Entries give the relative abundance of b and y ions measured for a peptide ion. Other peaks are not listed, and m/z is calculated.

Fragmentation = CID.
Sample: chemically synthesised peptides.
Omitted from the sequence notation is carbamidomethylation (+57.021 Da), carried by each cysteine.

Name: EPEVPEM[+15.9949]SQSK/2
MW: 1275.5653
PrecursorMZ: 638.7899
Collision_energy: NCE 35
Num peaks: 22
227.10 3 b2
234.14 6 y2
356.15 2 b3
362.20 3 y3
363.16 1 y6++
411.69 59 y7++
449.24 20 y4
455.21 20 b4
461.22 58 y8++
525.74 18 y9++
552.27 1 b5
574.27 4 y10++
596.27 17 y5
681.31 1 b6
725.31 10 y6
822.37 999 y7
828.34 1 b7
915.38 1 b8
921.43 23 y8
1043.44 1 b9
1050.48 6 y9
1130.47 1 b10

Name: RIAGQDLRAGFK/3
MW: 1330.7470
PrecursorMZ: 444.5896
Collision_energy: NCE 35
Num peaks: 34
135.60 1 b2++
147.11 41 y1
147.59 41 y2++
171.12 2 b3++
199.63 4 b4++
211.62 4 y4++
263.66 3 b5++
270.19 21 b2
294.18 12 y2
346.22 533 y6++
351.20 11 y3
398.25 50 b4
403.73 11 y7++
422.24 47 y4
455.76 49 b8++
467.76 3 y8++
491.28 14 b9++
496.27 7 y9++
519.79 146 b10++
526.31 21 b5
531.79 13 y10++
578.34 14 y5
593.33 643 b11++
641.34 999 b6
691.42 10 y6
754.42 7 b7
806.45 11 y7
910.52 1 b8
934.51 1 y8
981.56 1 b9
991.53 2 y9
1038.58 2 b10
1062.57 3 y10
1175.65 1 y11

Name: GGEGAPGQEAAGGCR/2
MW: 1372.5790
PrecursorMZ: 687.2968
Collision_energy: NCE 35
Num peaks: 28
244.09 31 b3
301.11 10 b4
335.15 10 y2
372.15 106 b5
392.17 27 y3
424.69 1 y8++
449.19 122 y4
469.20 6 b6
501.72 639 y10++
520.23 70 y5
526.23 8 b7
537.24 49 y11++
565.75 79 y12++
591.27 75 y6
630.28 40 y13++
654.28 33 b8
720.31 67 y7
783.33 39 b9
848.37 17 y8
854.36 39 b10
905.39 38 y9
925.40 87 b11
982.42 29 b12
1002.44 999 y10
1039.44 12 b13
1073.48 8 y11
1130.50 8 y12
1199.47 13 b14

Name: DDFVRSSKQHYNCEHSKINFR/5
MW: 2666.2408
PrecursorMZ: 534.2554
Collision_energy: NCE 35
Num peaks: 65
161.60 1 y2++
175.12 87 y1
218.62 8 y3++
226.47 27 y5+++
231.06 200 b2
255.49 5 y6+++
275.16 41 y4++
301.17 65 y7+++
312.49 32 b8+++
317.15 21 b5++
322.19 86 y2
339.21 65 y5++
344.19 19 y8+++
355.18 34 b9+++
378.13 68 b3
382.72 308 y6++
397.53 61 y9+++
400.86 56 b10+++
404.19 39 b7++
435.54 62 y10+++
436.23 288 y3
451.25 375 y7++
455.22 134 b11+++
468.23 97 b8++
477.20 287 b4
489.90 578 y11+++
493.23 150 b12+++
515.78 311 y8++
535.58 18 y12+++
549.31 728 y4
578.27 196 y13+++
595.79 474 y9++
600.79 999 b10++
620.97 217 y14+++
633.30 78 b5
635.28 387 b15+++
649.98 267 y15+++
652.81 437 y10++
664.29 175 b16+++
677.41 208 y5
682.32 65 b11++
720.33 49 b6
734.34 404 y11++
739.34 69 b12++
744.68 37 b18+++
764.05 153 y18+++
764.44 153 y6
782.69 11 b19+++
802.87 89 y12++
807.36 40 b7
813.07 12 y19+++
819.36 30 b13++
831.72 12 b20+++
851.41 9 y20+++
866.90 23 y13++
883.88 108 b14++
901.50 32 y7
930.95 5 y14++
935.46 50 b8
952.41 5 b15++
1030.54 12 y8
1063.52 3 b9
1190.57 1 y9
1200.58 1 b10
1304.62 2 y10

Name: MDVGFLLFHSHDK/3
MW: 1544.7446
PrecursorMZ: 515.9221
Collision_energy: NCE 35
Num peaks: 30
147.11 1 y1
200.10 1 y3++
247.07 136 b2
262.14 4 y2
312.15 3 y5++
346.14 48 b3
385.68 13 y6++
399.20 3 y3
403.16 9 b4
442.22 19 y7++
486.23 14 y4
498.77 55 y8++
530.77 3 b9++
550.23 7 b5
572.30 86 y9++
574.28 3 b10++
600.81 556 y10++
623.29 13 y5
642.81 8 b11++
650.35 989 y11++
663.32 7 b6
700.33 28 b12++
707.86 999 y12++
770.36 16 y6
776.40 4 b7
883.44 6 y7
923.47 1 b8
996.53 1 y8
1147.56 1 b10
1200.62 1 y10